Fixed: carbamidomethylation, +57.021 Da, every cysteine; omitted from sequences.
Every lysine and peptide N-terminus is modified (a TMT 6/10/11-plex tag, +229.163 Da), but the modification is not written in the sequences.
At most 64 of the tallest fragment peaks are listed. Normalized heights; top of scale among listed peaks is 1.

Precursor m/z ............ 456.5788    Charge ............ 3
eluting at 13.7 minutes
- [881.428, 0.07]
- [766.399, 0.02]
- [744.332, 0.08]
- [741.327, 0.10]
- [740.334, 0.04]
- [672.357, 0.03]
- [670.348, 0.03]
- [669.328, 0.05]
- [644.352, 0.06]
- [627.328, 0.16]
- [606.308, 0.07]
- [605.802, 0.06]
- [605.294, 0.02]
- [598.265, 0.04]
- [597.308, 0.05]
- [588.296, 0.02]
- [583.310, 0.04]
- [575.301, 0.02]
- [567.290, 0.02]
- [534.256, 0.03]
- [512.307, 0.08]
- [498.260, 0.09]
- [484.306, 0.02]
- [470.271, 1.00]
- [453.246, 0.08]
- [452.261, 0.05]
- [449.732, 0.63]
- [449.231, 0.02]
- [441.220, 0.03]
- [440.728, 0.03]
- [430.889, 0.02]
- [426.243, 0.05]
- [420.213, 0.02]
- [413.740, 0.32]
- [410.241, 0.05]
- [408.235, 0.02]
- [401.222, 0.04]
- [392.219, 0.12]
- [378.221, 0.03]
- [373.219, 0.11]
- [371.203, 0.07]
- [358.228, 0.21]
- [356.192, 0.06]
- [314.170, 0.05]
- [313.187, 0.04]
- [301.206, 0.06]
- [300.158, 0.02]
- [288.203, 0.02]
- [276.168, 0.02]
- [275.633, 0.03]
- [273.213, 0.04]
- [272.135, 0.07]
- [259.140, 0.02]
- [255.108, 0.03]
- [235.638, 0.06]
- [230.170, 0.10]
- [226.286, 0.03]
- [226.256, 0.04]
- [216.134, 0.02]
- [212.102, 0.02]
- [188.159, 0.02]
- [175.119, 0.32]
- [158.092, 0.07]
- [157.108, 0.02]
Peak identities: 175.119 y_1 +R, 276.168 y_2 +T, 373.219 y_3 +P, 470.271 y_4 +P, 235.638 y_4++, 371.203 y_6++ +RD, 301.206 b_1 +A, 358.228 b_2 +G, 512.307 b_4 +PG, 627.328 b_5 +D, 392.219 b_6++ +R, 449.732 b_7++ +D, 498.260 b_8++ +P, 597.308 b_10++ +PT, 157.108 y_1-H2O, 158.092 y_1-NH3, 259.140 y_2-NH3, 356.192 y_3-NH3, 452.261 y_4-H2O, 453.246 y_4-NH3, 567.290 y_5-H2O, 766.399 b_6-NH3, 881.428 b_7-NH3, 440.728 b_7-H2O++, 441.220 b_7-NH3++, 273.213 a_1, 484.306 a_4, 212.102 int. GPG, 272.135 int. DR, 230.170 intact tag
Assignment: AGPGDRDPPTR
Est. probability: 99%
Modifications: only the fixed ones; Elemental formula: C54[13C]4H95N18[15N]O19; Error: -0.8 ppm; Explained intensity: 71%; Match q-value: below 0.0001; Protein match: RNA-binding protein FXR2 (FXR2, P51116); Position in protein: 466-476; Order not shown by the fragments: P3-G4

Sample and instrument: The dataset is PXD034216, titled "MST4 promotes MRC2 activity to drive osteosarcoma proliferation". The sample was obtained from Homo sapiens. The sample was digested using trypsin. Run on Orbitrap Fusion, fragmented with HCD.